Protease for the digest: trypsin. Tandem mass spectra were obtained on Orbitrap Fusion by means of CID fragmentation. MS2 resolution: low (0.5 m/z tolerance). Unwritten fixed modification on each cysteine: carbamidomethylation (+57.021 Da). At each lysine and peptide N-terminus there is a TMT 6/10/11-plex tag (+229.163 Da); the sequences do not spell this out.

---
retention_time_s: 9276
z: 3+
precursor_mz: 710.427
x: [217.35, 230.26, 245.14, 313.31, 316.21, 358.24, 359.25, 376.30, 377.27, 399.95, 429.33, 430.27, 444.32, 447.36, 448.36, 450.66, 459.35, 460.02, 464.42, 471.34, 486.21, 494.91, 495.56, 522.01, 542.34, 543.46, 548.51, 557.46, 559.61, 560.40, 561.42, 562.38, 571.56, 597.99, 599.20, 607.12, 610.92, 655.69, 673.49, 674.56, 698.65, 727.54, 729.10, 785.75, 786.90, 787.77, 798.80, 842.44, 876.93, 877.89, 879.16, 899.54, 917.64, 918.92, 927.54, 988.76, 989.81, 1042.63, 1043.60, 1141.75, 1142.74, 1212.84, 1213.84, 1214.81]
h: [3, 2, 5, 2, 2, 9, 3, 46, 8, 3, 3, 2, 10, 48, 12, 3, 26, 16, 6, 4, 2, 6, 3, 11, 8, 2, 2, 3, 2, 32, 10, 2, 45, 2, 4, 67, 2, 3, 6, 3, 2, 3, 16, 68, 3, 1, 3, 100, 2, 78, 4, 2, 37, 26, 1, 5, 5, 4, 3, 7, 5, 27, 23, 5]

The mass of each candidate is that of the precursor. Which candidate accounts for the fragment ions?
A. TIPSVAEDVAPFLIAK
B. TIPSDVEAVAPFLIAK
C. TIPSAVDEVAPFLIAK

Option A.

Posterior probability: 0.99
Peaks accounted for: y_1-H2O at 358.24, y_1 at 376.30, y_1 iso1 at 377.27, y_2-H2O at 429.33, b_2 at 444.32, y_2 at 447.36, y_2 iso1 at 448.36, y_6²⁺ at 459.35, y_7²⁺ at 494.91, b_8²⁺ at 522.01, y_3-H2O at 542.34, y_3 at 560.40, y_3 iso1 at 561.42, b_9²⁺ at 571.56, b_10²⁺ at 607.12, y_4 at 673.49, b_5 at 727.54, b_12²⁺ at 729.10, b_13²⁺ at 785.75, b_14²⁺ at 842.44, b_15²⁺ at 877.89, y_6 at 917.64, b_7 at 927.54, y_7 at 988.76, b_8 at 1042.63, b_8 iso1 at 1043.60, b_9 at 1141.75, b_9 iso1 at 1142.74, b_10 at 1212.84, b_10 iso1 at 1213.84